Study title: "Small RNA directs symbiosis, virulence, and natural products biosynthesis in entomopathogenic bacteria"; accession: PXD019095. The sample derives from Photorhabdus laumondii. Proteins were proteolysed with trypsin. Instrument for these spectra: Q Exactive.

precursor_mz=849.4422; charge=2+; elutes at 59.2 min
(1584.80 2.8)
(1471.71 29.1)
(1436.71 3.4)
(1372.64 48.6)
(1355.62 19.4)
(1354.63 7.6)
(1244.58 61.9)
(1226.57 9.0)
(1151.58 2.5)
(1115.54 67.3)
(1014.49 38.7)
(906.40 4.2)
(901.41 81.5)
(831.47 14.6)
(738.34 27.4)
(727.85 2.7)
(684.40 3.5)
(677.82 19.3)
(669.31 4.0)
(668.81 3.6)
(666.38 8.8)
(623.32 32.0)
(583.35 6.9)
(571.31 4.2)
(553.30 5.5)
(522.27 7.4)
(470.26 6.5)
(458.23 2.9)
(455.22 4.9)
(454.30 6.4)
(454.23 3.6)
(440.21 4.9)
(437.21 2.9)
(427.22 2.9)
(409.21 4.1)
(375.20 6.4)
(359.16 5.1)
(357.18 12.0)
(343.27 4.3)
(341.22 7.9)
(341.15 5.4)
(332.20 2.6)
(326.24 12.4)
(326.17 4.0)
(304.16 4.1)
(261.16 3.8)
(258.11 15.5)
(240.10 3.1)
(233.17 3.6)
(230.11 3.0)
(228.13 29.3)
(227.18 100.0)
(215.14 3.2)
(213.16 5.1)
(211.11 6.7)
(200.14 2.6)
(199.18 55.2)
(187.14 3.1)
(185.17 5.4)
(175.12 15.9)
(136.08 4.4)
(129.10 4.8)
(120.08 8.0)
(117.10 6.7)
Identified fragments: 120.08 immonium F, 136.08 immonium Y, 175.12 y(1)+, 185.17 internal LV-CO, 187.14 internal TI-CO, 199.18 a(2)+, 200.14 internal VQ-CO, 213.16 internal LV, 215.14 internal TI, 227.18 b(2)+, 228.13 internal VQ, 230.11 internal QE-CO, 240.10 internal QE-H2O, 258.11 internal QE, 304.16 y(2)+, 326.24 b(3)+, 341.15 internal QET-H2O, 341.22 internal LVQ, 357.18 internal VQE, 359.16 internal QET, 375.20 y(3)+, 454.30 b(4)+, 458.23 internal VQET, 470.26 internal LVQE, 522.27 y(4)+, 583.35 b(5)+, 623.32 y(5)+, 666.38 b(6)-H2O+, 677.82 y(11)-H2O++, 684.40 b(6)+, 738.34 y(6)+, 901.41 y(7)+, 1014.49 y(8)+, 1115.54 y(9)+, 1226.57 y(10)-H2O+, 1244.58 y(10)+, 1354.63 y(11)-H2O+, 1355.62 y(11)-NH3+, 1372.64 y(11)+, 1471.71 y(12)+, 1584.80 y(13)+
Assignment: ILVQETIYDTFAER (prob. 99%)
Molecular formula: C77H120N18O25 | Theoretical neutral mass: 1696.8672 Da | Precursor mass error: +1.6 ppm | Explained intensity: 88% | Cleavages seen: 13 of 13 | Precursor neutral mass: 1696.870 Da